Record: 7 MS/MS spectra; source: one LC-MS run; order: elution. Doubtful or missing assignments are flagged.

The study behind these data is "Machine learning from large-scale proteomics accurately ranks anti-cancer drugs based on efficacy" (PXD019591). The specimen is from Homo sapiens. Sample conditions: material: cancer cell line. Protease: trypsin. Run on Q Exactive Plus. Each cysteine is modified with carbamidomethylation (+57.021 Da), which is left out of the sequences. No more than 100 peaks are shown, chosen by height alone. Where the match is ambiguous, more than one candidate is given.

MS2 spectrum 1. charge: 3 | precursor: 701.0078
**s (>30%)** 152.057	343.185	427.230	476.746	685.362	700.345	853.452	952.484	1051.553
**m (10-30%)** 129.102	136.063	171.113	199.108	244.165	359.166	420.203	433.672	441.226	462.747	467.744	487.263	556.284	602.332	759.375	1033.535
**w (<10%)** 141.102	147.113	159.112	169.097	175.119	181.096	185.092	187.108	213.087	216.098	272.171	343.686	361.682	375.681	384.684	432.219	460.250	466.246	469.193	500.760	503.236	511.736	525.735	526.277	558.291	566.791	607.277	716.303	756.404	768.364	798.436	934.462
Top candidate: none found

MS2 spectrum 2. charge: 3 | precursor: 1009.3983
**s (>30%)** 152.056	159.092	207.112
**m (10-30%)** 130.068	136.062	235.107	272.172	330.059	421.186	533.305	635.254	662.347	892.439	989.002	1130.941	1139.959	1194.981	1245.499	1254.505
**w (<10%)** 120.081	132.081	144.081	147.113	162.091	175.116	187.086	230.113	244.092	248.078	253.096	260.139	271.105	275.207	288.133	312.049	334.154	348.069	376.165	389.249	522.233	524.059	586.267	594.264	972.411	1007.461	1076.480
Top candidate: SFWTQDSDENEQEQQS(+79.97)DTEEGSNKK
Chance of being right: 75%
Other possibilities: SFWTQDS(+79.97)DENEQEQQSDTEEGSNKK (confidence 20%)
The site of the modification is ambiguous.
Explained peaks, taking the likeliest candidate: y1 = 147.113, y2 = 275.207, y3 = 389.249, y5 = 533.305, y6 = 662.347, y8 = 892.439, y9 = 1007.461, b2 = 235.107, b3 = 421.186, b4 = 522.233, y10-H3PO4 = 1076.480, y20-H3PO4 2+ = 1139.959, y22-H3PO4 2+ = 1254.505, a2 = 207.112, TQ internal = 230.113, QD internal = 244.092, WT-CO internal = 260.139, WT internal = 288.133, FW internal = 334.154, Imm-F = 120.081, Imm-W = 159.092

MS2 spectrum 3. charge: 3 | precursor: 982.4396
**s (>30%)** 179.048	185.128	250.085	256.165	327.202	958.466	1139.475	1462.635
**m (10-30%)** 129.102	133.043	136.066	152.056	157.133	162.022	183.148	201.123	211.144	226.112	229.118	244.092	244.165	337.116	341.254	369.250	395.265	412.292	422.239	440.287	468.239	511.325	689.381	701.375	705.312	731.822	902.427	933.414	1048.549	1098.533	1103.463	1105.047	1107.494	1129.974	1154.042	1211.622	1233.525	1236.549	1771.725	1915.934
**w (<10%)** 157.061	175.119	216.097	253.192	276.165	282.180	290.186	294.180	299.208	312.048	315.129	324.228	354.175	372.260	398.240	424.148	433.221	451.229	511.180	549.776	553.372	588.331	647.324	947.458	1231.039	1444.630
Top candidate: LPPQQHIYAYPQQMHT(+79.97)PPVQSSSAC
Chance of being right: 90%
Chemical formula: C126H190N35O41PS2 | Theoretical neutral mass: 2944.3038 Da | Termini: one end was not made by the enzyme
Explained peaks: y1 = 179.048, y2 = 250.085, y3 = 337.116, y4 = 424.148, y5 = 511.180, b2 = 211.144, b6 = 701.375, b9 = 1048.549, b10 = 1211.622, b19 2+ = 1154.042, b3-H2O = 290.186, b16-H3PO4 = 1915.934, b16-H3PO4 2+ = 958.466, b19-H3PO4 2+ = 1105.047, a2 = 183.148, PPV internal = 294.180, PQQ internal = 354.175, PPVQ internal = 422.239, PPQQ internal = 451.229, Imm-C(cam) = 133.043

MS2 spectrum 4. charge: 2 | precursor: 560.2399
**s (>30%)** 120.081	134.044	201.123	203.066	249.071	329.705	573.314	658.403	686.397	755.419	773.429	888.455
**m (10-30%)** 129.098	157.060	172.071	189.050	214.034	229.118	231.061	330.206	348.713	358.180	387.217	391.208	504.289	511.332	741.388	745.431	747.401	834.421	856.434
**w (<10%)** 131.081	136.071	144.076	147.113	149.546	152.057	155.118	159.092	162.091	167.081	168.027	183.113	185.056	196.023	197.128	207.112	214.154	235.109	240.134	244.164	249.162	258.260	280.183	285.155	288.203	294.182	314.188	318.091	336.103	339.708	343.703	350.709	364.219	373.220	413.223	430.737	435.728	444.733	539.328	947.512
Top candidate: FSRLS(+79.97)ISDD
Chance of being right: 99%
Chemical formula: C44H71N12O20P | Theoretical neutral mass: 1118.4645 Da | Termini: one end was not made by the enzyme
Explained peaks: y1 = 134.044, y2 = 249.071, y3 = 336.103, b2 = 235.109, b3 = 391.208, b4 = 504.289, y2-H2O = 231.061, y3-H2O = 318.091, b5-H3PO4 = 573.314, b6-H3PO4 = 686.397, b6-H3PO4 2+ = 343.703, b7-H3PO4 = 773.429, b7-H3PO4 2+ = 387.217, b8-H3PO4 = 888.455, b8-H3PO4 2+ = 444.733, a2 = 207.112, IS-H2O internal = 183.113, SD-H2O internal = 185.056, IS internal = 201.123, SD internal = 203.066, Imm-F = 120.081

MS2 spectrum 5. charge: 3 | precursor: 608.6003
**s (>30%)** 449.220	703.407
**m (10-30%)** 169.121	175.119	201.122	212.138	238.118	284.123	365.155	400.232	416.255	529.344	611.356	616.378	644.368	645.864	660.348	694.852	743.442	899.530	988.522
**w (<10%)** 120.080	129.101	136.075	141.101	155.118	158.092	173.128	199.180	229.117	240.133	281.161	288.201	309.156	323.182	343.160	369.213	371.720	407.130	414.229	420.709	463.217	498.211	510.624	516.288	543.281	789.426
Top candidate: GS(+79.97)LS(+79.97)PRS(+79.97)PVSSLQIR
Chance of being right: 95%
Chemical formula: C67H121N22O31P3 | Theoretical neutral mass: 1822.7781 Da
Explained peaks: y1 = 175.119, y2 = 288.201, y3 = 416.255, y4 = 529.344, y5 = 616.378, y6 = 703.407, y8 = 899.530, y11 2+ = 660.348, y1-NH3 = 158.092, y11-H3PO4 2+ = 611.356, y12-H3PO4 2+ = 694.852, b3-H3PO4 = 240.133, b4-H3PO4 = 407.130, SL-CO internal = 173.128, SL internal = 201.122

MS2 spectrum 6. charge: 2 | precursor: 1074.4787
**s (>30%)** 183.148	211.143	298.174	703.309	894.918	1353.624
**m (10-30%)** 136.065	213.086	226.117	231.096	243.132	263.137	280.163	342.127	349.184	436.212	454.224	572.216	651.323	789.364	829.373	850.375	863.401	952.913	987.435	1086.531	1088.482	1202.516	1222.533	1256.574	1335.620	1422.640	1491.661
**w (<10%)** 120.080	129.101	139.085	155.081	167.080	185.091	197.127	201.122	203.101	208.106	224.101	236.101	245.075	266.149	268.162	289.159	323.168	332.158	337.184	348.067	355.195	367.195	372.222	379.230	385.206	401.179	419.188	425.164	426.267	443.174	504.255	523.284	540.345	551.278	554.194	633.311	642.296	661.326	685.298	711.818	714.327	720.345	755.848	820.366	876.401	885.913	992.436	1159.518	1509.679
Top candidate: GSVPLSSS(+79.97)PPATHFPDETEI
Chance of being right: 95%
Chemical formula: C91H139N22O36P | Theoretical neutral mass: 2146.9460 Da | Termini: one end was not made by the enzyme
Explained peaks: y6 = 703.309, y7 = 850.375, y8 = 987.435, y9 = 1088.482, y10 = 1159.518, y11 = 1256.574, y12 = 1353.624, y17 2+ = 952.913, y2-H2O = 243.132, y6-H2O = 685.298, y12-H2O = 1335.620, y13-H3PO4 = 1422.640, y14-H3PO4 = 1509.679, b3-H2O = 226.117, b4-H2O = 323.168, b6-H2O = 523.284, PPA internal = 266.149, PLS-H2O internal = 280.163, PLS internal = 298.174, PDE internal = 342.127, PPAT internal = 367.195, PLSS internal = 385.206, PDET internal = 443.174, PPATH internal = 504.255, PDETE internal = 572.216, PPATHF internal = 651.323, Imm-F = 120.080

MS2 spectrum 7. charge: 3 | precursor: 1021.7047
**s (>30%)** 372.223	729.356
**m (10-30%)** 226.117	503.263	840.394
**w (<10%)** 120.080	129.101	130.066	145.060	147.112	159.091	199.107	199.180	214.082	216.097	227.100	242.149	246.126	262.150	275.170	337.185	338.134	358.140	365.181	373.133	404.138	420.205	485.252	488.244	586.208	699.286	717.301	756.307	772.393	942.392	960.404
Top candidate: SGSQEDLGWCLS(+79.97)S(+79.97)S(+79.97)DDELQPEMPQK
Chance of being right: 65%
Other possibilities: SGS(+79.97)QEDLGWCLS(+79.97)SS(+79.97)DDELQPEMPQK (confidence 5%); something unlisted (confidence 30%)
The site of the modification is ambiguous.
Explained peaks, taking the likeliest candidate: y1 = 147.112, y2 = 275.170, y3 = 372.223, y4 = 503.263, y6 = 729.356, y6 2+ = 365.181, b2 = 145.060, b7 = 717.301, b9 = 960.404, y1-H2O = 129.101, y4-H2O = 485.252, y7-NH3 = 840.394, y7-H2O 2+ = 420.205, b3-H2O = 214.082, b6-H2O = 586.208, b7-H2O = 699.286, b8-H2O = 756.307, b9-H2O = 942.392, PE-CO internal = 199.107, SQ internal = 216.097, QP internal = 226.117, PE internal = 227.100, LQ internal = 242.149, PEM internal = 358.140, QED internal = 373.133, GWC internal = 404.138, Imm-W = 159.091